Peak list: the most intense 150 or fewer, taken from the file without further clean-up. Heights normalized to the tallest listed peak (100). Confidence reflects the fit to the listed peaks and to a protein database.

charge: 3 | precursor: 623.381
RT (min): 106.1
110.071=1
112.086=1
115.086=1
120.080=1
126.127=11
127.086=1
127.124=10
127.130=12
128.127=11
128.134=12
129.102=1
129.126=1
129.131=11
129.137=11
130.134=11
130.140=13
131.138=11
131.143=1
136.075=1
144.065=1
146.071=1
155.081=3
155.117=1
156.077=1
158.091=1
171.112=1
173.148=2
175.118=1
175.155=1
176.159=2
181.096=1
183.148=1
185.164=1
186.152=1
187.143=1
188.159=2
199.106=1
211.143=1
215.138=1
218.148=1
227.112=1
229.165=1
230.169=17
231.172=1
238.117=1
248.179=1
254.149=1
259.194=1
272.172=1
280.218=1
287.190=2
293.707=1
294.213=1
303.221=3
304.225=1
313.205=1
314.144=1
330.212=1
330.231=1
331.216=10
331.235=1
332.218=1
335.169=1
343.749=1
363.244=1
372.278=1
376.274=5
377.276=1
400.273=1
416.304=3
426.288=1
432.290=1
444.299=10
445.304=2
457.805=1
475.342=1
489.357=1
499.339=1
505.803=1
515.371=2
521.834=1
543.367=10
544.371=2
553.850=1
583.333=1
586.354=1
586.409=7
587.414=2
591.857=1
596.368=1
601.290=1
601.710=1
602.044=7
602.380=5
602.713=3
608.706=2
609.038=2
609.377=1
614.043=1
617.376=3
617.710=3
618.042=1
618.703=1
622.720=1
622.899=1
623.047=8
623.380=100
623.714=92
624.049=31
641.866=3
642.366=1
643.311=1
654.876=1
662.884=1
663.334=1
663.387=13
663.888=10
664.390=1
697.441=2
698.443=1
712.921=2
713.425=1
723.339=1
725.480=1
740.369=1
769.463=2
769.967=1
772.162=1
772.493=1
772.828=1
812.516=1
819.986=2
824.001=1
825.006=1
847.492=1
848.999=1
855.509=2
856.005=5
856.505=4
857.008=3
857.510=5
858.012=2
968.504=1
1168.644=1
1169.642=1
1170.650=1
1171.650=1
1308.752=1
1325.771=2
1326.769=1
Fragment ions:
mz,ion
376.274,y1 +K(tmt)
489.357,y2 +L
586.409,y3 +P
293.707,y3 2+
586.354,y9 2+
1325.771,y11 +PG
663.387,y11 2+
712.921,y12 2+ +V
769.463,y13 2+ +L
331.216,b1 +(tmt)-T
444.299,b2 +L
543.367,b3 +V
697.441,b5 +PG
641.866,b11 2+
725.480,y4-NH3
363.244,y4-NH3 2+
812.516,y5-NH3
1308.752,y11-NH3
654.876,y11-NH3 2+
426.288,b2-H2O
303.221,a1
416.304,a2
515.371,a3
617.376,p-H2O 3+
623.380,p 3+
127.086,internal-PG-CO
155.081,internal-PG
171.112,internal-PT-CO
181.096,internal-PT-H2O
183.148,internal-PL-CO
199.106,internal-PT
211.143,internal-PL
254.149,internal-VPG
112.086,immonium R-NH3
230.169,cleaved tag
126.127,reporter
127.124,reporter
127.130,reporter
128.127,reporter
128.134,reporter
129.126,reporter
129.131,reporter
129.137,reporter
130.134,reporter
130.140,reporter
131.138,reporter
131.143,reporter
231.172,cleaved tag iso1
304.225,a1 iso1
332.218,b1 iso1
377.276,y1 iso1
445.304,b2 iso1
544.371,b3 iso1
587.414,y3 iso1
617.710,p-H2O 3+ iso1
618.042,p-H2O 3+ iso2
623.714,p 3+ iso1
624.049,p 3+ iso2
642.366,b11 2+ iso1
663.888,y11 2+ iso1
664.390,y11 2+ iso2
698.443,b5 iso1
713.425,y12 2+ iso1
769.967,y13 2+ iso1
1326.769,y11 iso1
Best hit: (tmt)-TLVPGPTGSSRPLK(tmt)
Estimated probability: 99%
Formula: C78[13C]8H148N20[15N]2O23; Theoretical neutral mass: 1867.1297 Da; Explained intensity: 83%; Bond coverage: 7 of 13; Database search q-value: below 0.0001; Neutral mass: 1867.121 Da; Residues whose order the peaks leave open: P4-G5, P6-R11

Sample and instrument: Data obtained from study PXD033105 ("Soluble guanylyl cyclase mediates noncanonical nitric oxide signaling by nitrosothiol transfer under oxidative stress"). The study's record names Mus musculus and Rattus norvegicus. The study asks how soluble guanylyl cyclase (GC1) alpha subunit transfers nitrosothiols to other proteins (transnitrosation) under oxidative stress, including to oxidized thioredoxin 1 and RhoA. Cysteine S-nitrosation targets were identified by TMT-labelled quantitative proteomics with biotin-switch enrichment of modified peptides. The peptides come from proteins digested with trypsin. Data were collected on Q Exactive HF.